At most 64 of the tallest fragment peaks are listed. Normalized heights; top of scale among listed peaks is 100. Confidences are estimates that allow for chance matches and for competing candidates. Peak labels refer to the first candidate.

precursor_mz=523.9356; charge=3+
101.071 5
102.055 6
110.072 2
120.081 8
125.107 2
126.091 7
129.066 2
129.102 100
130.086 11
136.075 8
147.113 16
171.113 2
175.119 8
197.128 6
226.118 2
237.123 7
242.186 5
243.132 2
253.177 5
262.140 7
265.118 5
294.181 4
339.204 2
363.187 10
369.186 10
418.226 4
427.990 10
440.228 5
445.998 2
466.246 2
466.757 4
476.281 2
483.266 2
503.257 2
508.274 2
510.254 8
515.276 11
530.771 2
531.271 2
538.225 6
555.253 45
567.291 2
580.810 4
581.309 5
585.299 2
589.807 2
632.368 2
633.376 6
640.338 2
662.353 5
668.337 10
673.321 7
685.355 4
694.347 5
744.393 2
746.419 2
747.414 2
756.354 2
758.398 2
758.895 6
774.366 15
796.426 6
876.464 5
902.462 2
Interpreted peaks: y(1) (147.113), y(2) (262.140), y(3) (363.187), y(4) (510.254), y(5) (673.321), y(6) (774.366), y(7) (902.462), y(8) 2+ (508.274), b(3) (369.186), b(4) (440.228), b(5) (555.253), b(6) (668.337), b(7) (796.426), b(9) 2+ (530.771), y(1)-H2O (129.102), y(1)-NH3 (130.086), y(6)-H2O (756.354), b(5)-NH3 (538.225), a(6) (640.338), F immonium (120.081), Y immonium (136.075), b(9) 2+ M+1 (531.271)
Best candidate: RPDADLKTYFTDK
Confidence in the match: 0.99
Not ruled out: none in contention
Calculated monoisotopic mass: 1568.7835 Da
Precursor mass error: +1.0 ppm
Intensity explained: 63%
Bonds covered: 10 of 12
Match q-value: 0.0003
Stretches of unproven order: R1-D3

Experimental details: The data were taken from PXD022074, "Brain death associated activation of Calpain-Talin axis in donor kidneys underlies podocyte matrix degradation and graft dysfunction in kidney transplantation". Biological source: Homo sapiens. The study asks whether proteolytic degradation of podocyte cytoskeletal proteins in kidneys donated after brain death relates to post-transplant graft dysfunction. Pooled donor kidney biopsies from suboptimal and good outcome groups were separated by SDS-PAGE, and gel lanes were cut into slices for protein topography and migration analysis (PROTOMAP). Each pool was run in two aliquot lanes. Sample conditions: run type: fraction series; material: kidney cortex biopsy, pooled; fraction: gel slice 10. Proteins were proteolysed with trypsin. Spectra were acquired on Q Exactive HF.